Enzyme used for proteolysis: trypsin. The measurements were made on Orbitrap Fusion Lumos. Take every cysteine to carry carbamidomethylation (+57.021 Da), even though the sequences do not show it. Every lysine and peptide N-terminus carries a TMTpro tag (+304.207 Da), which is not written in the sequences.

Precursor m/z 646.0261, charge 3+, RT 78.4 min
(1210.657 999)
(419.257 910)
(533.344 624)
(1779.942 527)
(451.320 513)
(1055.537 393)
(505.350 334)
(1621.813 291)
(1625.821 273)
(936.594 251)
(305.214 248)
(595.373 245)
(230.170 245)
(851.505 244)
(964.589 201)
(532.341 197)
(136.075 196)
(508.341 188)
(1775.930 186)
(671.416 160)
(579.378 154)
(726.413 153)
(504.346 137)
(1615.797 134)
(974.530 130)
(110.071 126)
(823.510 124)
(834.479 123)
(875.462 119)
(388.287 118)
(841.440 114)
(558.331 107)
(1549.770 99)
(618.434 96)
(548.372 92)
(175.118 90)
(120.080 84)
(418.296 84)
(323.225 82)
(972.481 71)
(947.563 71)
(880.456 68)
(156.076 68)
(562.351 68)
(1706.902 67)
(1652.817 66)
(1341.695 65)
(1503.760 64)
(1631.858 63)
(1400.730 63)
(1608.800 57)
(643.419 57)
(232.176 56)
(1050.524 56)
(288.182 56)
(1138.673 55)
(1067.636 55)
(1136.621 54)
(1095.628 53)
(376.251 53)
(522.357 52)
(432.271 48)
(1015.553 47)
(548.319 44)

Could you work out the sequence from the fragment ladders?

Charge 3+ and m/z 646.0261 put the neutral mass of the precursor at 1935.056 Da.

y series (read from the C-terminus; start 19.018, water plus a proton):
y1 451.320: +432.302 = K(+304.21)
y2 508.341: +57.021 = G
y3 595.373: +87.032 = S
y4 726.413: +131.040 = M
y5 841.440: +115.027 = D
y6 972.481: +131.041 = M
MH+ exceeds the last y ion by 963.58, corresponding to an unassigned stretch

Series: b; read from: N-terminus; start: a proton (1.007):
b(n) 851.505: +850.498 = an unassigned stretch
b(n) 964.589: +113.084 = L/I
b(n) 1095.628: +131.039 = M
b(n) 1210.657: +115.029 = D
b(n) 1341.695: +131.038 = M
Last b -> MH+ - H2O (whole peptide): 576.36 = an unassigned stretch

These steps get as far as <850.498>LMDMSGK, leaving the gaps open. Mass does not tell L from I, so L stands for either.

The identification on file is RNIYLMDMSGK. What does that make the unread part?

[TMTpro]-RNIY weighs 850.499, for the gap of 850.498.
The peptide's calculated mass is 1935.057 Da.

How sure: very strong, 98%
Annotation: {"451.320": "y(1)+ +K", "508.341": "y(2)+ +G", "595.373": "y(3)+ +S", "726.413": "y(4)+ +M", "841.440": "y(5)+ +D", "972.481": "y(6)+ +M", "288.182": "b(2)++ +RN", "851.505": "b(4)+ +IY", "964.589": "b(5)+ +L", "1095.628": "b(6)+ +M", "548.319": "b(6)++", "1210.657": "b(7)+ +D", "1341.695": "b(8)+ +M", "558.331": "b(2)-NH3+", "671.416": "b(3)-NH3+", "834.479": "b(4)-NH3+", "947.563": "b(5)-NH3+", "823.510": "a(4)+", "936.594": "a(5)+", "1067.636": "a(6)+", "136.075": "immonium Y", "305.214": "intact tag"}